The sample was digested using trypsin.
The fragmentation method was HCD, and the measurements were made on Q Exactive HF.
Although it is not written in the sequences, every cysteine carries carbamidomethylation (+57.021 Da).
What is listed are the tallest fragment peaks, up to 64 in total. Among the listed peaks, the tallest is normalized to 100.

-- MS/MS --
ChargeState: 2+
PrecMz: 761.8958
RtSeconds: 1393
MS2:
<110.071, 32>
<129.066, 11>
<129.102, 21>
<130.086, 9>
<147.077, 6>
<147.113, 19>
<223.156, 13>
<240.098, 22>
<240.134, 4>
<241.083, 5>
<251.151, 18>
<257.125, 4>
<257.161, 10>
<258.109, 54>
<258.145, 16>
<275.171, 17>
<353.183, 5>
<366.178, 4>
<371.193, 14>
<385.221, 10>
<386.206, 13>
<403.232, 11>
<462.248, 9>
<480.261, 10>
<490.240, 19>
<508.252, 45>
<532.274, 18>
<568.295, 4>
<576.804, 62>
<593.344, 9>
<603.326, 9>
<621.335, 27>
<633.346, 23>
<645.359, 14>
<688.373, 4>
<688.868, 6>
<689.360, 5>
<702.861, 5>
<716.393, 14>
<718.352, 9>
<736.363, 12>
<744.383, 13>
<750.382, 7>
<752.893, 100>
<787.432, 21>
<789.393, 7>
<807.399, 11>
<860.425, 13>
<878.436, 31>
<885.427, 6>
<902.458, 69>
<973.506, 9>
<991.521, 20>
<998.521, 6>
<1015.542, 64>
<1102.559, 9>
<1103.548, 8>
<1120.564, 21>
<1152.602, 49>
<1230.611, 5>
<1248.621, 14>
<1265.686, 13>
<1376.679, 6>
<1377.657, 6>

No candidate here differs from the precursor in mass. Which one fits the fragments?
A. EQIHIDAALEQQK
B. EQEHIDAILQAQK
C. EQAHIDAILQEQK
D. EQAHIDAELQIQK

A, that is, EQIHIDAALEQQK. Matched b and y ion counts: 24 for A, 7 for B, 11 for C and 7 for D.

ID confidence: 0.99
Peak annotations: {"parent-18^2+": 752.89, "y_8": 902.46, "y_9": 1015.54, "y_10^2+": 576.80, "b_2": 258.11, "y_10": 1152.60, "b_4": 508.25, "Imm-H": 110.07, "b_8": 878.44, "b_5": 621.34, "y_11^2+": 633.35, "b_2-18": 240.10, "b_10": 1120.56, "y_1-18": 129.10, "y_7": 787.43, "b_9": 991.52, "b_4-18": 490.24, "y_1": 147.11, "IH internal": 251.15, "y_4": 532.27, "y_2": 275.17, "y_2-17": 258.15, "b_11": 1248.62, "y_6": 716.39, "b_3": 371.19, "y_5": 645.36, "y_3-17": 386.21, "b_8-18": 860.43, "y_11": 1265.69, "IH-28 internal": 223.16, "b_6": 736.36, "y_3": 403.23, "b_7": 807.40, "y_3-18": 385.22, "y_2-18": 257.16, "y_1-17": 130.09, "b_5-18": 603.33, "b_9-18": 973.51, "b_6-18": 718.35, "b_10-18": 1102.56, "a_5": 593.34, "b_7-18": 789.39, "y_8-17": 885.43, "y_12-17^2+": 688.87, "y_9-17": 998.52, "b_12": 1376.68, "b_11-18": 1230.61, "b_3-18": 353.18, "b_2-17": 241.08, "y_12-18^2+": 688.37, "QQ internal": 257.13, "HID internal": 366.18, "y_10-17^2+": 568.30}